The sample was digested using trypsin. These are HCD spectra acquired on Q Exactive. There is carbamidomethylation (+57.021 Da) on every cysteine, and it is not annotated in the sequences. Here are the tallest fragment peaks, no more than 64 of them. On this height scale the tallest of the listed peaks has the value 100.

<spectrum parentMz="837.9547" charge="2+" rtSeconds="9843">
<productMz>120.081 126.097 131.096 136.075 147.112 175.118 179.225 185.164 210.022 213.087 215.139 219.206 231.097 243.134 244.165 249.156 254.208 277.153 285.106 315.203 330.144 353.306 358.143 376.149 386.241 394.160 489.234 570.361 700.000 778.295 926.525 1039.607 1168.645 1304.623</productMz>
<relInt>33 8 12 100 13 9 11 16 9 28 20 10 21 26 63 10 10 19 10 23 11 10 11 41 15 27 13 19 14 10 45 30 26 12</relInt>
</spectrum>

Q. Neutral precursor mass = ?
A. It comes to 1673.895 Da, via (m/z − 1.00728) × 2.

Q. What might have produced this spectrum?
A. ETYLELDQLALAAPK, probability 99%

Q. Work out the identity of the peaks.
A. imm Y = 136.075, y1 = 147.112, b2-H2O = 213.087, int. LE-CO = 215.139, b2 = 231.097, int. LE = 243.134, y2 = 244.165, int. YL = 277.153, y3 = 315.203, b3-H2O = 376.149, y4 = 386.241, b3 = 394.160, b4-H2O = 489.234, y6 = 570.361, y9 = 926.525, y10 = 1039.607, y11 = 1168.645

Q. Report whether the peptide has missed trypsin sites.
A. There are none.

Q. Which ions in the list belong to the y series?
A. y1, y2, y3, y4, y6, y9, y10 and y11.

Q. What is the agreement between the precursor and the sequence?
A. The error is +4.3 ppm, given a calculated m/z of 837.9511.

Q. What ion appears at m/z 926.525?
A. The ion observed at m/z 926.525 is y9. It represents the last 9 residues (DQLALAAPK), charge 1+.